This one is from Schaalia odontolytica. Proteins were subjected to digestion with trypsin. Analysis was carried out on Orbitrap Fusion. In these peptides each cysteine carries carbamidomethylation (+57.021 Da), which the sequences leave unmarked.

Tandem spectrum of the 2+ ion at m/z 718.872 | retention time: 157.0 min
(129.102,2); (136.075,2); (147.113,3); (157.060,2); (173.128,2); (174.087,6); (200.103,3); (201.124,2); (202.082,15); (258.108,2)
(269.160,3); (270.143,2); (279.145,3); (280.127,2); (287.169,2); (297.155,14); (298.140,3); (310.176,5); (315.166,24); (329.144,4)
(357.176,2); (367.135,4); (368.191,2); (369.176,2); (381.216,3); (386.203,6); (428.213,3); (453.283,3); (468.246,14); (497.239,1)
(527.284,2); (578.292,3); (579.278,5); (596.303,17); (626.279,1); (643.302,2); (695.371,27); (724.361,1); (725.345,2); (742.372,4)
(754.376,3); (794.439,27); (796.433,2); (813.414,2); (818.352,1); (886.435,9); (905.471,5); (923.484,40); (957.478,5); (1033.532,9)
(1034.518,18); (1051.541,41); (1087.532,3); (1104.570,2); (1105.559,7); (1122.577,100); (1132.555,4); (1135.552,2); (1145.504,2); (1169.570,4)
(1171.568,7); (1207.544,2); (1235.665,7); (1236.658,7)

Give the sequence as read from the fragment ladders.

Charge 2+ and m/z 718.872 put the neutral mass of the precursor at 1435.729 Da.

Take water plus a proton (19.018) as the start and read the y series from the C-terminus:
y1 147.113: +128.095 = K
y2 310.176: +163.063 = Y
y3 381.216: +71.040 = A
y4 468.246: +87.030 = S
y5 596.303: +128.057 = Q
y6 695.371: +99.068 = V
y7 794.439: +99.068 = V
y8 923.484: +129.045 = E
y9 1051.541: +128.057 = Q
y10 1122.577: +71.036 = A
y11 1235.665: +113.088 = L/I
MH+ exceeds the last y ion by 201.07, corresponding to a gap that could be N + S

We read the b series from the N-terminus, starting from a proton (1.007):
b2 202.082: +201.075 = a gap that could be N + S
b3 315.166: +113.084 = L/I
b4 386.203: +71.037 = A
b6 643.302: +257.099 = a gap that could be A + W, or C(+57.02) + P, or E + Q
b7 742.372: +99.070 = V

The steps fix [gap 201.075]LAQEVVQSAYK, where a mass stands for residues that they leave open. Leu and Ile weigh the same, so both are written L.

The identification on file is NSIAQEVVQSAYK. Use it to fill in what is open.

NS weighs 201.075, for the gap of 201.075.
Total: 1435.731 Da calculated, 1435.729 Da from the precursor.

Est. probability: 99%
Peak identities:
* 147.113 = y1
* 310.176 = y2
* 381.216 = y3
* 468.246 = y4
* 596.303 = y5
* 695.371 = y6
* 794.439 = y7
* 923.484 = y8
* 1051.541 = y9
* 1122.577 = y10
* 1235.665 = y11
* 202.082 = b2
* 315.166 = b3
* 386.203 = b4
* 643.302 = b6
* 742.372 = b7
* 129.102 = y1-H2O
* 578.292 = y5-H2O
* 579.278 = y5-NH3
* 905.471 = y8-H2O
* 1033.532 = y9-H2O
* 1034.518 = y9-NH3
* 1104.570 = y10-H2O
* 1105.559 = y10-NH3
* 297.155 = b3-H2O
* 298.140 = b3-NH3
* 368.191 = b4-H2O
* 369.176 = b4-NH3
* 497.239 = b5-NH3
* 626.279 = b6-NH3
* 724.361 = b7-H2O
* 725.345 = b7-NH3
* 174.087 = a2
* 287.169 = a3
* 173.128 = internal-SI-CO
* 200.103 = internal-AQ
* 201.124 = internal-SI
* 258.108 = internal-QE
* 329.144 = internal-AQE
* 357.176 = internal-QEV
* 428.213 = internal-AQEV
* 136.075 = imm Y
* 1236.658 = y11 isotope